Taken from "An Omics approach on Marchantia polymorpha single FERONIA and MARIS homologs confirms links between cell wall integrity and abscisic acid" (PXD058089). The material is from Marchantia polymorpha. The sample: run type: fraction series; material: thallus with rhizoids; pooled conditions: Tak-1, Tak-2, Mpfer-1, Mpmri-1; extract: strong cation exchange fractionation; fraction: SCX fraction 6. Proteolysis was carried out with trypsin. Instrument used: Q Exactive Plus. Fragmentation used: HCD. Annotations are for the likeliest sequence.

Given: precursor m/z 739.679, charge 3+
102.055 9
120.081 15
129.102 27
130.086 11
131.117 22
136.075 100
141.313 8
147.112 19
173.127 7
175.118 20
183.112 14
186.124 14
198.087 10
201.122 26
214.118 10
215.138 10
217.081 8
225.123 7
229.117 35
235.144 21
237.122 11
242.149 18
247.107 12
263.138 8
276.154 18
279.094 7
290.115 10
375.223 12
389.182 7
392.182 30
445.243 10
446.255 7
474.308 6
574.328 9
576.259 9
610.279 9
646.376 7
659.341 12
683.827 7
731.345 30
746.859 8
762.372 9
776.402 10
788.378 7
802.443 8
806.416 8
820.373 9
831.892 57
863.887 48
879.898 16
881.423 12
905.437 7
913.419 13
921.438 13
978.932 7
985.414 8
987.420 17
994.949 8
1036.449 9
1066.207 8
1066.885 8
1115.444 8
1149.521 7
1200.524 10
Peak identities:
147.11 y1
276.15 y2
375.22 y3
446.26 y4
646.38 y6
746.86 y13^2
820.37 y14^2
863.89 y15^2
913.42 y16^2
994.95 y17^2
229.12 b2
392.18 b3
129.10 y1-H2O
130.09 y1-NH3
788.38 y14-CH4SO^2
831.89 y15-CH4SO^2
881.42 y16-CH4SO^2
201.12 a2
102.06 immonium E
136.08 immonium Y
Top hit: LDYVSM[+15.9949]M[+15.9949]AQEHAYSLAVEK, probability 99%
Modified residues: oxidation on M6 and oxidation on M7
Elemental formula: C96H149N23O33S2
Theoretical neutral mass: 2216.0130 Da
Explained intensity: 49%
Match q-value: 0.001
Organism: Marchantia polymorpha
Measured neutral mass: 2216.015 Da
Order not shown by the fragments: L1-D2, M7-Y13, S14-L15